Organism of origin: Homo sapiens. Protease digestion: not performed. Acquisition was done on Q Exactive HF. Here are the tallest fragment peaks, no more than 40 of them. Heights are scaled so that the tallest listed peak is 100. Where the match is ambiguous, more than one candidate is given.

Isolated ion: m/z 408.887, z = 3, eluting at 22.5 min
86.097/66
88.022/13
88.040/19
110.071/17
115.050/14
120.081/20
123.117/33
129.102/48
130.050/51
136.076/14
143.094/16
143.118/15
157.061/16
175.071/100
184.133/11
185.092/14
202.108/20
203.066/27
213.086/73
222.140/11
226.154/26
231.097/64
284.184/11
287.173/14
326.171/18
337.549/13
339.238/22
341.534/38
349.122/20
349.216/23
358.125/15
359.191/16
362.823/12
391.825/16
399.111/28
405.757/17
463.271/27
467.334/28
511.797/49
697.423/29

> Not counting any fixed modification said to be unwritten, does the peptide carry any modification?
No, none.

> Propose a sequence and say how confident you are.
{"DSPDLPKLKPD": "confident"}

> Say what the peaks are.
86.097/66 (immonium L/I)
88.022/13 (n/a)
88.040/19 (a1)
110.071/17 (n/a)
115.050/14 (n/a)
120.081/20 (n/a)
123.117/33 (n/a)
129.102/48 (n/a)
130.050/51 (n/a)
136.076/14 (n/a)
143.094/16 (n/a)
143.118/15 (n/a)
157.061/16 (n/a)
175.071/100 (a2)
184.133/11 (n/a)
185.092/14 (int SP)
202.108/20 (n/a)
203.066/27 (b2)
213.086/73 (y2-H2O)
222.140/11 (n/a)
226.154/26 (int PK)
231.097/64 (y2)
284.184/11 (n/a)
287.173/14 (n/a)
326.171/18 (int PDL)
337.549/13 (n/a)
339.238/22 (int LPK)
341.534/38 (y9 3+)
349.122/20 (n/a)
349.216/23 (y6 2+)
358.125/15 (n/a)
359.191/16 (y3)
362.823/12 (n/a)
391.825/16 (n/a)
399.111/28 (n/a)
405.757/17 (y7 2+)
463.271/27 (y8 2+)
467.334/28 (int PKLK)
511.797/49 (y9 2+)
697.423/29 (y6)